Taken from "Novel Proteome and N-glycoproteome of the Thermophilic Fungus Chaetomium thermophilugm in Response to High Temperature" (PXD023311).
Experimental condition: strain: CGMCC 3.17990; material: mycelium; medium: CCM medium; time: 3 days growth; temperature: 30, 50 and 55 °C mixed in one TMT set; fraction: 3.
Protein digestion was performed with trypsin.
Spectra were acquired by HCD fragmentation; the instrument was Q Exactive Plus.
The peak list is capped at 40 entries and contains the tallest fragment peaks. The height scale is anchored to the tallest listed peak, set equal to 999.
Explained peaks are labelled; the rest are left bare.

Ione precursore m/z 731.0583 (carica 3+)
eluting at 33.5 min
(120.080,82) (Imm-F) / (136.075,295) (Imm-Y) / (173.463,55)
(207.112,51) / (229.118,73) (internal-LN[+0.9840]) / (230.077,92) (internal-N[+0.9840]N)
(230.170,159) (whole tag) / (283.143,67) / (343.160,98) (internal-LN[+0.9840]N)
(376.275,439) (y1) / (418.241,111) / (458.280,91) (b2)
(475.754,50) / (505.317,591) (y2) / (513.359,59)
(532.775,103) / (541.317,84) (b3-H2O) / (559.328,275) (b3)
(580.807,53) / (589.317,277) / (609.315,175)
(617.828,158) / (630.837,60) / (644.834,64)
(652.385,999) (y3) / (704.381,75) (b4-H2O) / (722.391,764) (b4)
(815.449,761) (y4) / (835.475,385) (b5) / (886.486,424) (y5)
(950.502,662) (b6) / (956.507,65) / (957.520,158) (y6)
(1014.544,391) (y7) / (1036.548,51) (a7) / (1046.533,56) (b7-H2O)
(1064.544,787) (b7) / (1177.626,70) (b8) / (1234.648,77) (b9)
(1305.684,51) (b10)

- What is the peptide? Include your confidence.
  [+229.1629]-DITYLN[+0.9840]NLGAAYFEK[+229.1629], confident, 99%

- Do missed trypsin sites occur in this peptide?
  There are none.

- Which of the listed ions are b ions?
  b2, b3, b4, b5, b6, b7, b8, b9 and b10.

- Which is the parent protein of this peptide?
  Putative heat shock protein (CTHT_0055270, G0SBY8, Chaetomium thermophilum), residues 289 to 303.

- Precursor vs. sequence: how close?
  The calculated m/z is 731.0611, so the error is -3.8 ppm.